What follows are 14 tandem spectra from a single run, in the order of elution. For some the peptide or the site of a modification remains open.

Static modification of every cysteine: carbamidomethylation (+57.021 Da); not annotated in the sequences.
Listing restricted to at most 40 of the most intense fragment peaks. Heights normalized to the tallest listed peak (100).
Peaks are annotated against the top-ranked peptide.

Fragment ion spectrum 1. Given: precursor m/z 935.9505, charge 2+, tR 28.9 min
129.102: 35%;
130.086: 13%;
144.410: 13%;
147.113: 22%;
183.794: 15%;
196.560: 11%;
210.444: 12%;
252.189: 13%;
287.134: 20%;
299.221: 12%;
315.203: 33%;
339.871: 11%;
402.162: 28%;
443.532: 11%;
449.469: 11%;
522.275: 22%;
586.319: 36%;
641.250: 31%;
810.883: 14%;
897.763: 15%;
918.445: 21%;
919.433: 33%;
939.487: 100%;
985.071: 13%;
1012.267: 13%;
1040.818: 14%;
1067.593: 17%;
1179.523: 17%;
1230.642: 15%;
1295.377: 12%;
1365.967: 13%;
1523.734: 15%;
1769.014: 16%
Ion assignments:
147.113  y1 +K
315.203  y3 +PA
586.319  y6 +PSS
939.487  y10
1067.593  y11 +K
1230.642  y12 +Y
641.250  b6
129.102  y1-18
130.086  y1-17
287.134  int. QTG
402.162  int. TGQD
Best candidate: [Gln->pyro-Glu]-QQTGQDYKPGQAPSSPAK (90%)
Explained intensity: 51%; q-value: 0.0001; Species: Sparus aurata

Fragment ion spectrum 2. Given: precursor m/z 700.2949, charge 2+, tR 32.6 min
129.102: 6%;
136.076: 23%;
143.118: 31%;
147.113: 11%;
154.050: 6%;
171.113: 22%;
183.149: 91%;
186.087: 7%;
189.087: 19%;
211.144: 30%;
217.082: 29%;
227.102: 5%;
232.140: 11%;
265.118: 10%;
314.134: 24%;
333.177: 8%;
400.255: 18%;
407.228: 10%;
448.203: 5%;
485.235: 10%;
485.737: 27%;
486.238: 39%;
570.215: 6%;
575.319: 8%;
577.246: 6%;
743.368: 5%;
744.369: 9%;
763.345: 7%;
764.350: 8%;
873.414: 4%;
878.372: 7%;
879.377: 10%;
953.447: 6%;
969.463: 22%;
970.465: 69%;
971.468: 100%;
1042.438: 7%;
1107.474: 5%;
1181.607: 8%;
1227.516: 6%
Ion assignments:
147.113  y1 +K
407.228  y3 +PY
575.319  y5 +PA
1107.474  y10
129.102  y1-18
265.118  a2
136.076  imm. Y
Best candidate: YEDCGEAPAPYK (90%)
Explained intensity: 10%; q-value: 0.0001; Species: Sparus aurata

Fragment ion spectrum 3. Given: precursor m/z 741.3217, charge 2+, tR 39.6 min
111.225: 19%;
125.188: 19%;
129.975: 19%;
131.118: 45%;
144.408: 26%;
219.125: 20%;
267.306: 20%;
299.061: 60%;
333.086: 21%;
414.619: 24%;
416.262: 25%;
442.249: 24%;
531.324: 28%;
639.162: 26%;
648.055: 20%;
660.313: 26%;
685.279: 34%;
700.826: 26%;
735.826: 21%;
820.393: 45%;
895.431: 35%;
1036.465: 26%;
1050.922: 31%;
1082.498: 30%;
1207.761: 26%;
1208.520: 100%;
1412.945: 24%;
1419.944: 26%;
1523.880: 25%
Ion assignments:
531.324  y5
820.393  y7 +CE
1036.465  y9 +SE
1208.520  y11 +GD
333.086  int. CGD
Best candidate: ICGDSECEGLVSR (90%)
Explained intensity: 25%; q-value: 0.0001; Species: Sparus aurata

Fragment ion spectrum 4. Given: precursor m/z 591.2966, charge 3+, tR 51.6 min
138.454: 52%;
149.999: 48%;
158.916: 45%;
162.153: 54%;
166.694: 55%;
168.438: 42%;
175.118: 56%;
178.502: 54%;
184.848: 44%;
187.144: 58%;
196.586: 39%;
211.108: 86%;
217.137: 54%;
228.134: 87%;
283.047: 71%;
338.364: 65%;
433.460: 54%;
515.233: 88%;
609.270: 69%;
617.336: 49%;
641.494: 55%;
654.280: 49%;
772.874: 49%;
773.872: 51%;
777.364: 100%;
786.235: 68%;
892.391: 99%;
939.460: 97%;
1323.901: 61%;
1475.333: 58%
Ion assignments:
175.118  y1 +R
617.336  y6
777.364  y7 +C
892.391  y8 +D
515.233  y9(2+) +H
609.270  y11(2+) +ST
772.874  y14(2+) +ITL
228.134  b2 +VQ
211.108  b2-17
Best candidate: VQITLSTHDCGGLSQR (90%)
Explained intensity: 37%; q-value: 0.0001; Species: Sparus aurata

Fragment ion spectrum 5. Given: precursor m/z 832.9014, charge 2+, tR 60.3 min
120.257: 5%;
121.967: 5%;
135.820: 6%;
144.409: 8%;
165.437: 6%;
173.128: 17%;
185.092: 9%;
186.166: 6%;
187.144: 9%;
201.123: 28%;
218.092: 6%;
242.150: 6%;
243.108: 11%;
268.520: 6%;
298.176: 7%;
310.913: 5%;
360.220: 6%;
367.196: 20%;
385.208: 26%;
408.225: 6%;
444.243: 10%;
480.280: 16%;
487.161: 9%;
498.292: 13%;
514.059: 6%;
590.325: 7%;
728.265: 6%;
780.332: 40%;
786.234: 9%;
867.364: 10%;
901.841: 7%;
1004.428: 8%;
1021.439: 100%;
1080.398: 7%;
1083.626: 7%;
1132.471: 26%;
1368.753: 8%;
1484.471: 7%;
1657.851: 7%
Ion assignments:
780.332  y6
867.364  y7 +S
1021.439  y9 +PG
201.123  b2 +TV
1004.428  y9-17
1132.471  y10-17
385.208  b4-18
498.292  b5-18
173.128  a2
185.092  int. SP
242.150  int. LQ
444.243  int. TTLQ
487.161  int. PCND
Best candidate: TVTTLQPGSPCNDFK (90%)
Explained intensity: 60%; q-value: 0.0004; Species: Sparus aurata

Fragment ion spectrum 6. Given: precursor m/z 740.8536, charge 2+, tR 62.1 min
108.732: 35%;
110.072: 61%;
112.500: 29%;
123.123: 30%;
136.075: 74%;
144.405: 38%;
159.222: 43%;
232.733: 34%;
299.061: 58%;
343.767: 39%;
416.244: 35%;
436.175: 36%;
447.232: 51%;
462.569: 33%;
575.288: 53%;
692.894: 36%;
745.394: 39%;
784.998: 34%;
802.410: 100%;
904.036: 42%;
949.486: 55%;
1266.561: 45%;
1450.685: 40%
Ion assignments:
447.232  y5
575.288  y6 +Q
745.394  y8 +GL
802.410  y9 +G
949.486  y10 +F
1266.561  y13 +DDS
Best candidate: LTDDSFGGLQASGGR (90%)
Explained intensity: 33%; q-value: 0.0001; Species: Sparus aurata

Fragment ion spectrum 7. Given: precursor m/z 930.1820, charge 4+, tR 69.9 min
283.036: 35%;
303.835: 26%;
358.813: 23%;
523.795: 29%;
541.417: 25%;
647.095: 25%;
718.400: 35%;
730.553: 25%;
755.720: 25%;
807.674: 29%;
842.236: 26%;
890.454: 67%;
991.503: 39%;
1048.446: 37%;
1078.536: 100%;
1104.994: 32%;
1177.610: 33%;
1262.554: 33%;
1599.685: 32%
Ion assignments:
718.400  y7
890.454  y9 +GD
991.503  y10 +T
1078.536  y11 +S
1177.610  y12 +V
1048.446  b20(2+)
1104.994  b21(2+) +L
1262.554  b25-17(2+)
Best candidate: DSLTGNTSHGQNTSHSLDNELTSGSVSTGDSGVQSLK (60%)

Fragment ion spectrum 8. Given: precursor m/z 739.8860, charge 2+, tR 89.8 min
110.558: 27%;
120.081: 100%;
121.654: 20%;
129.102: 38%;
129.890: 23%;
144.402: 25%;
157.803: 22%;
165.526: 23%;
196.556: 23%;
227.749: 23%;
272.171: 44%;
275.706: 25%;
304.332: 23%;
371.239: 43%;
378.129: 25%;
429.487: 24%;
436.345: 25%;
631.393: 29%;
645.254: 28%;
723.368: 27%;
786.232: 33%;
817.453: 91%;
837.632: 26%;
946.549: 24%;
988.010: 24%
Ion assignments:
272.171  y2 +PR
371.239  y3 +V
631.393  y5 +FI
817.453  y7 +GE
129.102  a2
378.129  int. FDD
120.081  imm. F
Best candidate: GVFDDKGEFIVPR (90%)
Explained intensity: 45%; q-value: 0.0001; Species: Sparus aurata

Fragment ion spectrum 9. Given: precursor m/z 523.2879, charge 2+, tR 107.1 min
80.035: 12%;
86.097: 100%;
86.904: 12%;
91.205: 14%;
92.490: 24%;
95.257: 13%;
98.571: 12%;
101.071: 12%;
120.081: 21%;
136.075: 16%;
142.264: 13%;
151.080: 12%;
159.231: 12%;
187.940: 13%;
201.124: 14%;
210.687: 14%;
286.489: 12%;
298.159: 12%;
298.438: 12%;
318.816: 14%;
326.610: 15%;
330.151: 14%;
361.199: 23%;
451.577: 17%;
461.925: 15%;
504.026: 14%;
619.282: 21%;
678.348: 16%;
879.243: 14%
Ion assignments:
361.199  y2 +WR
619.282  y4 +EE
201.124  b2 +LS
86.097  imm. L/I
Best candidate: LSLLEEWR (90%)
Explained intensity: 31%; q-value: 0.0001; Species: Sparus aurata

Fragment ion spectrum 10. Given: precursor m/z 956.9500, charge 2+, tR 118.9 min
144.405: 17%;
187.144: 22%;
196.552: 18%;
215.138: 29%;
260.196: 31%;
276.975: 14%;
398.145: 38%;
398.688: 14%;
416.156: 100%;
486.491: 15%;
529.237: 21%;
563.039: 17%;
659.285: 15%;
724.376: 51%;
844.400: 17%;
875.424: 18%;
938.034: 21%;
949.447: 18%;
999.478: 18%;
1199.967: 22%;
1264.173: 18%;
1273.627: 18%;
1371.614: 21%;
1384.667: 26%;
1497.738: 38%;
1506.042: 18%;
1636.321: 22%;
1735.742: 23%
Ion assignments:
260.196  y2 +LK
1384.667  y11
1497.738  y12 +I
416.156  b3 +DYH
529.237  b4 +I
398.145  b3-18
Best candidate: DYHIEEGEELFYQLK (60%)

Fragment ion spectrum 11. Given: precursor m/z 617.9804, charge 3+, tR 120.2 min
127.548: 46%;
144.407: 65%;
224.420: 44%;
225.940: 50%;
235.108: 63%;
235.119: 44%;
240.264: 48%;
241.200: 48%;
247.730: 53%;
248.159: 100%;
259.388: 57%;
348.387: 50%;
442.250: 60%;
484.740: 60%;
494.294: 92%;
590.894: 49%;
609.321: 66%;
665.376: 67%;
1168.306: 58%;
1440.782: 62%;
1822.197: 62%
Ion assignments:
248.159  y2 +TK
494.294  y4 +FV
609.321  y5 +D
665.376  b6
484.740  b9(2+) +TSD
Best candidate: LPHGIFTSDFQDFVTK (90%)
Explained intensity: 31%; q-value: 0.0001; Species: Sparus aurata

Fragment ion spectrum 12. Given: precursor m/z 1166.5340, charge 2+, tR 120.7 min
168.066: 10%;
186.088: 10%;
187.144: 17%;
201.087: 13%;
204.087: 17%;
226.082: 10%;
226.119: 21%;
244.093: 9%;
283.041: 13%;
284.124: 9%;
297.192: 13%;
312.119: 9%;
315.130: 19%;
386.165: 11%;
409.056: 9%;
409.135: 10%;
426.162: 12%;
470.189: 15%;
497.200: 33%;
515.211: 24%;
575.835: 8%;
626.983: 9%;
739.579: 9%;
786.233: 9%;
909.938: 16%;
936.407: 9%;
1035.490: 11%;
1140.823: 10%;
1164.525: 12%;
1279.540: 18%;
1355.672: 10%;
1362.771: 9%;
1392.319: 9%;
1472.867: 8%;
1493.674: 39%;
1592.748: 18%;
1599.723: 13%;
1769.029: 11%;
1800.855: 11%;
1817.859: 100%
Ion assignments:
936.407  y8
1035.490  y9 +V
1164.525  y10 +E
1279.540  y11 +D
1493.674  y13 +TL
1592.748  y14 +V
1817.859  y17 +PGA
201.087  b2 +EA
515.211  b5 +ENA
1800.855  y17-17
312.119  b3-18
426.162  b4-18
497.200  b5-18
186.088  int. NA
226.082  int. EN-18
226.119  int. APG
244.093  int. EN
315.130  int. AEN
386.165  int. AENA
Best candidate: EAENAPGAVTLDEVARMDEDTV (90%)
Explained intensity: 63%; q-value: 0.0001; Species: Sparus aurata

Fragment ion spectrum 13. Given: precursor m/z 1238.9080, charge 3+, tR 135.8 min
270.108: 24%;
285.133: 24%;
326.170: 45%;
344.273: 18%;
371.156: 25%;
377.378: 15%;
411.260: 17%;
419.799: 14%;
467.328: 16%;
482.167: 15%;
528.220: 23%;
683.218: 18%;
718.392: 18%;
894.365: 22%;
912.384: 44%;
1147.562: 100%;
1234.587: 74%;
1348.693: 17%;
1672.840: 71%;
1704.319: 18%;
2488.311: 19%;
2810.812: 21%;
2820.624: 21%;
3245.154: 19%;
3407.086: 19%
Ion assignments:
718.392  y6
1147.562  y10
1234.587  y11 +S
1672.840  y15
285.133  b2 +FH
528.220  b4 +QD
912.384  b8
270.108  int. GPD
326.170  int. PDI
371.156  int. DPAS
411.260  int. LLSP
Best candidate: FHQDPASEPDSQGYTGPDIPDLLSPMNSAQCLVK (60%)

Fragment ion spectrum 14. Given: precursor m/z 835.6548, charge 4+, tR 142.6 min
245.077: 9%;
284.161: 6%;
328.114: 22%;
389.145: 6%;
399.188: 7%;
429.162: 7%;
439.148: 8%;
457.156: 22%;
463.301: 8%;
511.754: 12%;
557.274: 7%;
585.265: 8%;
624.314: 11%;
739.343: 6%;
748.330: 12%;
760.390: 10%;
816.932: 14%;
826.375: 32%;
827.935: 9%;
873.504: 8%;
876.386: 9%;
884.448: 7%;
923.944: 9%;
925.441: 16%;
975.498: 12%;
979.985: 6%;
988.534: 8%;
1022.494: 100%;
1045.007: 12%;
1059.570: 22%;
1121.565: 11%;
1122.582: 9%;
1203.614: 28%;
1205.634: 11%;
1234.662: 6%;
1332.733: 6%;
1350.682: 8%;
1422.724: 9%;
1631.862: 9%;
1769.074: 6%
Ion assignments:
624.314  y4
739.343  y5 +D
826.375  y6 +S
925.441  y7 +V
1022.494  y8 +P
511.754  y8(2+)
1121.565  y9 +V
1332.733  b13
1631.862  b16 +GNQ
979.985  b19(2+) +PDD
284.161  int. PVS
328.114  int. PDD
389.145  int. SDW
399.188  int. PVSD
457.156  int. PDDE
585.265  int. PVSDW
748.330  int. PVSDWY
Best candidate: LPPGGLSFIDHVVGNQPDDEMVPVSDWYQK (90%)
Explained intensity: 55%; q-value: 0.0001; Species: Sparus aurata

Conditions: The specimen is from Sparus aurata. Recorded for this sample: material: liver; trial: net handling; time: 45 days. Digestion enzyme: trypsin. The experiment used Q Exactive as its mass spectrometer.